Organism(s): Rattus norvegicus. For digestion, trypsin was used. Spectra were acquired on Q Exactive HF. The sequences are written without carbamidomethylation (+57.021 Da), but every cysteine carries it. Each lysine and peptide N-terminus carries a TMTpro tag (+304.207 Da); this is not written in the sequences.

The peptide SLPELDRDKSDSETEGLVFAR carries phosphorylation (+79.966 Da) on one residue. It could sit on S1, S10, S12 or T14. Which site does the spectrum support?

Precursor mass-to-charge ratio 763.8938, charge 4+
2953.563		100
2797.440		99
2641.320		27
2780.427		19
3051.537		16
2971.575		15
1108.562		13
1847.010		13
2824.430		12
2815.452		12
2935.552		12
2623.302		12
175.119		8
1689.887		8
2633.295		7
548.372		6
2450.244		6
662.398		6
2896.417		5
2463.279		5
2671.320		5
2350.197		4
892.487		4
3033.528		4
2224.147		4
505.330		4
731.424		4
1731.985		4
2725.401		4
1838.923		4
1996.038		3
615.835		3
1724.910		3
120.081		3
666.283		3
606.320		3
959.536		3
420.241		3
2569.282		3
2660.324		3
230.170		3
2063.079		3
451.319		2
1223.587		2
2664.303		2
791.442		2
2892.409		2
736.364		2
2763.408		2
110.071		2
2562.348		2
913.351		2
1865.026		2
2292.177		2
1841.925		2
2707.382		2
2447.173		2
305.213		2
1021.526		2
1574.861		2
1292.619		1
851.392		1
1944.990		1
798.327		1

Modified at S10: SLPELDRDKS[Phospho]DSETEGLVFAR. Checked against y10+ at 1108.562, y11+ at 1223.587 and b11+ at 1944.990: S10 fits, no fit for S12. y8+ at 892.487, y10+ at 1108.562 and y11+ at 1223.587: consistent with S10, not with T14. S10 fits b2+ at 505.330, b8++ at 615.835 and b4+ at 731.424; the alternative, S1, fails to.

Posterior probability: 0.99
Marked peaks: 120.081 is imm(F); 175.119 is y1+; 305.213 is intact tag; 505.330 is b2+; 615.835 is b8++; 662.398 is y6+; 731.424 is b4+; 791.442 is y7+; 892.487 is y8+; 959.536 is b6+; 1021.526 is y9+; 1108.562 is y10+; 1223.587 is y11+; 1292.619 is y12-H3PO4+; 1724.910 is y13-H3PO4+; 1731.985 is b10-H3PO4+; 1847.010 is b11-H3PO4+; 1944.990 is b11+; 1996.038 is y15-H3PO4+; 2063.079 is b13-H3PO4+; 2224.147 is y17-H3PO4+; 2350.197 is b16-H3PO4+; 2450.244 is y19-H3PO4+; 2463.279 is b17-H3PO4+; 2562.348 is b18-H3PO4+; 2660.324 is b18+